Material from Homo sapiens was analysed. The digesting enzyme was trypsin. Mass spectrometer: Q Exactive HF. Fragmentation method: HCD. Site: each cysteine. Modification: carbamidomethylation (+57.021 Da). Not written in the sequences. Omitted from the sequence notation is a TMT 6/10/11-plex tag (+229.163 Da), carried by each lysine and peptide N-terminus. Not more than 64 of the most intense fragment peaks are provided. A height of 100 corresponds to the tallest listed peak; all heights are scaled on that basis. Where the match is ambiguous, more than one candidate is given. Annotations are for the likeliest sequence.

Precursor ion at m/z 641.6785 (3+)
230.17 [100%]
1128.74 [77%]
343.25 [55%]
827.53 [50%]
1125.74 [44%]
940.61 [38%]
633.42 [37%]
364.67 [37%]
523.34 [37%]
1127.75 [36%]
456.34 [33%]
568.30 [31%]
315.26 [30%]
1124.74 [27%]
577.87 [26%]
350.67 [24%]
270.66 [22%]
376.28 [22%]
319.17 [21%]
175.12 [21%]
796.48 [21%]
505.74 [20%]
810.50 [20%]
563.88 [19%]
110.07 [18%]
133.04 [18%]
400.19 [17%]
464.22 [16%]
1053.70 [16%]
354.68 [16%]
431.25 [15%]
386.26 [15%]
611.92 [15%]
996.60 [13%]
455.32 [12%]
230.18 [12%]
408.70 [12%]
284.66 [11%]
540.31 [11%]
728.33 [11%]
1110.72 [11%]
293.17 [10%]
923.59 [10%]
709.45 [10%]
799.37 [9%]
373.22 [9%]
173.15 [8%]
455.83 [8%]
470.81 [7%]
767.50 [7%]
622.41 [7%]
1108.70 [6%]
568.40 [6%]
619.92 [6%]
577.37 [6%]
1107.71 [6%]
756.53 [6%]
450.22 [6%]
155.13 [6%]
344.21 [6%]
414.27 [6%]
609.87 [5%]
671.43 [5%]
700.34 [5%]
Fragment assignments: 376.28 -> y1 +K, 523.34 -> y2 +F, 622.41 -> y3 +V, 709.45 -> y4 +S, 796.48 -> y5 +S, 344.21 -> b1 +N, 431.25 -> b2 +S, 568.30 -> b3 +H, 284.66 -> b3^2, 728.33 -> b4 +C, 364.67 -> b4^2, 799.37 -> b5 +A, 400.19 -> b5^2, 464.22 -> b6^2 +Q, 505.74 -> b7-18^2, 540.31 -> a3, 700.34 -> a4, 110.07 -> H immonium, 133.04 -> C(cam) immonium, 230.17 -> tag ion
Potential peptides:
* NSHCAQTVSSVFK | 0.99
Formula: C77[13C]8H137N21[15N]2O25S
Mass error: +2.6 ppm
Explained intensity: 34%
Backbone bonds with an ion: 11 of 12
Source protein: HEAT repeat-containing protein 1 (HEATR1, Q9H583)
Position in protein: 1140-1152
Taxon: Homo sapiens
Observed mass: 1922.014 Da
Order not shown by the fragments: T7-V8